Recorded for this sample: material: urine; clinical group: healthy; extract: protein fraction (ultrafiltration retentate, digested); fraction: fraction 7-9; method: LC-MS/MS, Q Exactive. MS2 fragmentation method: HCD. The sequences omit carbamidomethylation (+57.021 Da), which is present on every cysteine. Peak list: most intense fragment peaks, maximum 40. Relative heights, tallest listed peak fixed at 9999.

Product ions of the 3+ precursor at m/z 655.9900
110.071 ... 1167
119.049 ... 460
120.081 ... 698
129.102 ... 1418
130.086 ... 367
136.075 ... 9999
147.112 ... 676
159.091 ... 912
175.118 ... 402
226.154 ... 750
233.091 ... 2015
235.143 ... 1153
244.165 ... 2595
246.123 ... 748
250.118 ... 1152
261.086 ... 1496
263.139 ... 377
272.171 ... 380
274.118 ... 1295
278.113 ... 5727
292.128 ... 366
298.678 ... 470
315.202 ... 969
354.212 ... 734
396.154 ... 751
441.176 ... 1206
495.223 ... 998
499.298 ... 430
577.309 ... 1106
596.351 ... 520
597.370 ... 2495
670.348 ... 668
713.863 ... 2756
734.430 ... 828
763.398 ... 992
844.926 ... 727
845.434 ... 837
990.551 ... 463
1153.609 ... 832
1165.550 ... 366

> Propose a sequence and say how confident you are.
YNYVSWYQQHPGKAPK
Confidence: 0.99
Alternative assignments: none

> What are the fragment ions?
136.075,immonium Y
278.113,b2
713.863,y12 2+
244.165,y2
597.370,y6
261.086,b2-NH3
129.102,y1-H2O
274.118,internal-SW
441.176,b3
110.071,immonium H
235.143,internal-YV-CO
250.118,a2
577.309,y10 2+
763.398,y13 2+
315.202,y3
159.091,immonium W
845.434,y14 2+ 13C
1153.609,y10
734.430,y7
226.154,y2-H2O
246.123,internal-SW-CO
354.212,internal-PGKA
844.926,y14 2+
147.112,y1
670.348,y11 2+
990.551,y9
263.139,internal-YV
130.086,y1-NH3
292.128,internal-YQ

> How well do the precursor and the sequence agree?
Calculated m/z: 655.9917; error: -2.6 ppm.

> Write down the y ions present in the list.
y1, y2, y3, y6, y7, y9, y10, y11, y12, y13 and y14.

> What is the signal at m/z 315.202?
m/z 315.202 is assigned as y3, that is, the last 3 residues (APK), charge 1+.

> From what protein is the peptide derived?
Immunoglobulin lambda variable 2-8 (IGLV2-8, P01709), residues 51 to 66 (not unique: other genes encoding it, 2).